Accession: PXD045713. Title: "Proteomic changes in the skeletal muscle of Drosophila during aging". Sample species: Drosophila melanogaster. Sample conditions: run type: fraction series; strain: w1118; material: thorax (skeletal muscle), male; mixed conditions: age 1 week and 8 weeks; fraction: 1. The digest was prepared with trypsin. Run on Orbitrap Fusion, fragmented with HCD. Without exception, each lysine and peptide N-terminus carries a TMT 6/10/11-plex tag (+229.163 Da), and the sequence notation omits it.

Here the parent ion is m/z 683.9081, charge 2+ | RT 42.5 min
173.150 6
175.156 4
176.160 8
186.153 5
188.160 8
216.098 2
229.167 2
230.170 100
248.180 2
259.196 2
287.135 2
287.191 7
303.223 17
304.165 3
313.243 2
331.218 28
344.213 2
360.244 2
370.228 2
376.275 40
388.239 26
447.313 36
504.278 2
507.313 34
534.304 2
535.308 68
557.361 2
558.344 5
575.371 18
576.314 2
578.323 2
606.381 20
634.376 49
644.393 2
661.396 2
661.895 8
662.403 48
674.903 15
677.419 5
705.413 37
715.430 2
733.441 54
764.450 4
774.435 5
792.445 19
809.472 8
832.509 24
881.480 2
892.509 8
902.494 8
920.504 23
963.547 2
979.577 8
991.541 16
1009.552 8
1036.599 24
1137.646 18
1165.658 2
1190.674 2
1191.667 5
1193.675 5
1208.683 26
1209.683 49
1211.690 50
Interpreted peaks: int(SQ) 216.098; whole tag 230.170; int(ASQ) 287.135; a1 303.223; int(GFV) 304.165; b1 331.218; a2 360.244; b2-18 370.228; y1 376.275; b2 388.239; y2 447.313; a3 507.313; b3 535.308; y3-18 557.361; y3-17 558.344; y3 575.371; a4 606.381; b4 634.376; y4-18 644.393; y4 662.403; p-18^2+ 674.903; a5 677.419; b5 705.413; y5-18 715.430; y5 733.441; a6 764.450; b6-18 774.435; b6 792.445; y6 832.509; a7 892.509; b7-18 902.494; b7 920.504; a8 963.547; y7 979.577; b8 991.541; y8 1036.599
Candidate peptides:
* TGFVASQAK, 99%
Mods: only the fixed ones; Molecular formula: C56[13C]8H105N13[15N]2O17; Precursor mass error: -0.4 ppm; Protein: PDZ and LIM domain protein Zasp (Zasp52, A1ZA47); Position in protein: 1738-1746; Measured neutral mass: 1365.802 Da